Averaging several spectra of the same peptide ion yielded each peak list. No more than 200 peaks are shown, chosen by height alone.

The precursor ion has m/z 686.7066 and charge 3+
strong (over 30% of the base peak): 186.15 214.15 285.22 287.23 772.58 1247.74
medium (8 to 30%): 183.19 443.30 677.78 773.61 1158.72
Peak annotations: 772.58 y6, 773.61 y6 iso1, 1158.72 y10-18, 1247.74 y11
Peptide call: LVNVAVSGAAGM[Oxidation]ISN[Deamidated]HLLFK (prob. 0.35); else LVN[Deamidated]VAVSGAAGM[Oxidation]ISNHLLFK (prob. 0.25); else something unlisted (prob. 0.40)
Positional isomers that this scan does not fully resolve.

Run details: The sample originates from Zea mays. Fragmentation was carried out by HCD. Fragments were measured at unit resolution, so match them within 0.5 m/z.